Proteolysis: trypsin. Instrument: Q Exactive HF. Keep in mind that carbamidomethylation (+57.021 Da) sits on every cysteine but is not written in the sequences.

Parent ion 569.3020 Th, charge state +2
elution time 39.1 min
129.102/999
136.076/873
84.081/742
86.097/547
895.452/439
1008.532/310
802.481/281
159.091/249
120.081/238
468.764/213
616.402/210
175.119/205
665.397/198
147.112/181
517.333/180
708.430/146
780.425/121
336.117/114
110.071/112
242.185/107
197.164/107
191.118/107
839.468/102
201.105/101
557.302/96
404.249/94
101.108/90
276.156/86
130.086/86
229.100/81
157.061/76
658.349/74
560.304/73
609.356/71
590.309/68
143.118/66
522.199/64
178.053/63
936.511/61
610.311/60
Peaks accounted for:
ion	m/z
y(1)	147.11
y(2)	276.16
y(3)	404.25
y(4)	517.33
y(5)	616.40
y(6)	802.48
b(3)	336.12
b(4)	522.20
y(1)-H2O	129.10
y(1)-NH3	130.09
immonium K-NH3	84.08
immonium L/I	86.10
immonium K	101.11
immonium Y	136.08
immonium W	159.09
Interpretation: DGYWVLKEK [0.99]
Theoretical neutral mass: 1136.5866 Da | Precursor mass error: +2.5 ppm | Explained intensity: 59% | Cleavages seen: 6 of 8 | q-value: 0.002 | Order taken from the database: D1-Y3